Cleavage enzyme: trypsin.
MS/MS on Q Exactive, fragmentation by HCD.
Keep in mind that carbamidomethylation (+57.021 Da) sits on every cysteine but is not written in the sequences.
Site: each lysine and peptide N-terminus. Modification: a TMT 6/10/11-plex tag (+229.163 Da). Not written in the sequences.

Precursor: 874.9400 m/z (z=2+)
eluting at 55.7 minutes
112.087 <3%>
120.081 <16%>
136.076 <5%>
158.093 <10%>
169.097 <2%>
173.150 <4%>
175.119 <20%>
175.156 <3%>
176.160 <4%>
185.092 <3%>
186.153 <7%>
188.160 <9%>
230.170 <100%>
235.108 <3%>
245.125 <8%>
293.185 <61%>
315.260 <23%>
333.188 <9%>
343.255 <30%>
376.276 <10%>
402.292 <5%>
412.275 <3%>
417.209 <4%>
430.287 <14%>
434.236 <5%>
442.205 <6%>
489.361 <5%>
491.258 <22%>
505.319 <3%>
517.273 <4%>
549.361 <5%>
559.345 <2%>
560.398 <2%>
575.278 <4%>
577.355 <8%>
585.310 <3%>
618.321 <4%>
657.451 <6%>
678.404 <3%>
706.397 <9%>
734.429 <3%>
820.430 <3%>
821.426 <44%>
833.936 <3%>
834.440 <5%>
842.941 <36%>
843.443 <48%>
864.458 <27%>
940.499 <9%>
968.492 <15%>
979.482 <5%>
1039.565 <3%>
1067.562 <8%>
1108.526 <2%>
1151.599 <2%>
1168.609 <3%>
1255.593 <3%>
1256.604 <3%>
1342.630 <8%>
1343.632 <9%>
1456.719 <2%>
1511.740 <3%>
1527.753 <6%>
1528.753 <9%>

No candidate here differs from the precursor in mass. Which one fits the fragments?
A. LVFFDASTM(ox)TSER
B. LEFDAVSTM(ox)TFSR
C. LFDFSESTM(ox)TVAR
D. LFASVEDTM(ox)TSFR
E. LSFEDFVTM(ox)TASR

LSFEDFVTM(ox)TASR, option E. The b and y ion matches total 2 for A, 2 for B, 3 for C, 2 for D and 11 for E.

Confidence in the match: very high
Labelled peaks:
  230.170 cleaved tag
  843.443 precursor-CH4SO++ 13C
  821.426 b5
  842.941 precursor-CH4SO++
  343.255 b1
  864.458 y8-CH4SO
  315.260 a1
  175.119 y1
  120.081 Imm-F
  968.492 b6
  430.287 b2
  158.093 y1-NH3
  706.397 b4
  333.188 y3
  1343.632 y12-CH4SO 13C
  940.499 a6
  577.355 b3
  1067.562 b7
  245.125 y2-NH3
  1342.630 y12-CH4SO
  402.292 a2
  549.361 a3
  434.236 y4
  979.482 y9-CH4SO
  618.321 y6-CH4SO
  417.209 y4-NH3
  517.273 y5-CH4SO
  112.087 Imm-R-NH3
  412.275 b2-H2O
  678.404 a4
  1256.604 y11-CH4SO 13C
  1168.609 b8
  1255.593 y11-CH4SO
  1039.565 a7
  1108.526 y10-CH4SO
  559.345 b3-H2O